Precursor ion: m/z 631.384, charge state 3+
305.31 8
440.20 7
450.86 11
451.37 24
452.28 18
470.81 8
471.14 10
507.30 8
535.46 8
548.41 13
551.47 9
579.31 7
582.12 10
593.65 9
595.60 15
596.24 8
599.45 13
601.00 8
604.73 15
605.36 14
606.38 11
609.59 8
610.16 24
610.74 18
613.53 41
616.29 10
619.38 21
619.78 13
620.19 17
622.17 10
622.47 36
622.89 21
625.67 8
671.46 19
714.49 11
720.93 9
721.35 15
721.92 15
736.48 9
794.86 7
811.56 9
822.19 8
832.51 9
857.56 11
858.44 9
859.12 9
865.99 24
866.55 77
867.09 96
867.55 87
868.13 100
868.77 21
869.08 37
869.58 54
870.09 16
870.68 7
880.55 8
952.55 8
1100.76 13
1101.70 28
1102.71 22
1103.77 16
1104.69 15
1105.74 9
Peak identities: 451.37 -> y(1); 470.81 -> y(3)++; 535.46 -> y(4)++; 551.47 -> b(2); 579.31 -> y(5)++; 625.67 -> prec-H2O+++; 671.46 -> y(7)++; 720.93 -> y(8)++; 721.92 -> b(8)++; 736.48 -> b(4); 866.55 -> y(2)-NH3; 952.55 -> b(6)
Best hit: [TMTpro]-FVGQSEGK[TMTpro]K[TMTpro]
Est. probability: 90%
Also possible: none found
Calculated mass: 1891.1349 Da
Share of listed intensity explained: 16%
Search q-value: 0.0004
From protein: SAFB-like transcription modulator (SLTM, Q9NWH9)
Residues: 796-804
Protein's organism: Homo sapiens
Stretches of unproven order: G3-Q4, G7-K8

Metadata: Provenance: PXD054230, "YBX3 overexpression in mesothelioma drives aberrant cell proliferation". Sample origin: Homo sapiens. Recorded for this sample: material: cultured cells; extract: OOPS interface (RNA-bound proteins); mixed conditions: mesothelioma patient-derived cell lines 7T, 8T, 13T and healthy primary control cells. Proteolysis: trypsin. The fragmentation method was CID, and the measurements were made on Orbitrap Fusion Lumos. Fragment masses are of low resolution, good to about 0.5 m/z.